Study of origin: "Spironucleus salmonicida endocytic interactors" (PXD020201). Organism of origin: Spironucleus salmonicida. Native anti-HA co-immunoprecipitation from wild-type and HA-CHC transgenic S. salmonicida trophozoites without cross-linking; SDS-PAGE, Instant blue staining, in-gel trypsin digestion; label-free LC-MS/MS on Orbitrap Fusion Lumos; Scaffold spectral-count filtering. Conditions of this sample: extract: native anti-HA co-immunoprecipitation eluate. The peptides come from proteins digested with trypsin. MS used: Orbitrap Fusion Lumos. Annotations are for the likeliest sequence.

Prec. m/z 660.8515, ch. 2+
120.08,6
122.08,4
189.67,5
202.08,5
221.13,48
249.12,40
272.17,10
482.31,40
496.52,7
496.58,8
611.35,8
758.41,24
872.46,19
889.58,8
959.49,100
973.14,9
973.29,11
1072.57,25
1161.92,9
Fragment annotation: 272.17 = y2, 482.31 = y4, 611.35 = y5, 758.41 = y6, 872.46 = y7, 959.49 = y8, 1072.57 = y9, 249.12 = b2, 221.13 = a2, 202.08 = internal SN, 120.08 = immonium F
Putative IDs:
- TFISNFEPIPR | 99%
Intensity explained: 84%
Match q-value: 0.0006
Neutral mass: 1319.688 Da
Residues whose order the peaks leave open: T1-F2, P8-I9, P10-R11